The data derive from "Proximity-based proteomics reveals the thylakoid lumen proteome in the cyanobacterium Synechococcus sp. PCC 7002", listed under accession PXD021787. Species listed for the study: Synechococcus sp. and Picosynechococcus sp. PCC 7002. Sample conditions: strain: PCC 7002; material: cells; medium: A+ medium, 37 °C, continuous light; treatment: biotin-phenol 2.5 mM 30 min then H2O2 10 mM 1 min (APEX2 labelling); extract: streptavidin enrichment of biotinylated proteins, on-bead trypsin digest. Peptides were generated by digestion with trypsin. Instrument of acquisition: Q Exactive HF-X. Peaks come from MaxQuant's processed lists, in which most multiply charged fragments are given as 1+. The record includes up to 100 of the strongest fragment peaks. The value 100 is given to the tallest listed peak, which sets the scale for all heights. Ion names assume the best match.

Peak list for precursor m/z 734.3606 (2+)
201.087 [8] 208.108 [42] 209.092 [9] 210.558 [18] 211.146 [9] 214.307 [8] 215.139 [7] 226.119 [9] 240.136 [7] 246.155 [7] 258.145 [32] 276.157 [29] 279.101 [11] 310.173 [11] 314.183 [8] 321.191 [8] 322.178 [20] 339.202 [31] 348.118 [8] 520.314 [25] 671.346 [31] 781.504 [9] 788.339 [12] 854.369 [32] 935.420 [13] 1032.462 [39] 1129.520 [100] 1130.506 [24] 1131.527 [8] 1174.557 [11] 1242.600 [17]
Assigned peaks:
276.16 y2
788.34 y6
935.42 y7
1032.46 y8
1129.52 y9
1242.60 y10
226.12 b2
339.20 b3
258.15 y2-H2O
208.11 b2-H2O
209.09 b2-NH3
321.19 b3-H2O
322.18 b3-NH3
1174.56 b10-H2O
211.15 PI internal
Top hit: QPIPPFSFYDEK
Est. probability: 0.99
Other possibilities: nothing close
PTMs: none; Elemental formula: C71H98N14O20; Intensity explained: 63%; Bonds covered: 6 of 11; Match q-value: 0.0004; Measured neutral mass: 1466.707 Da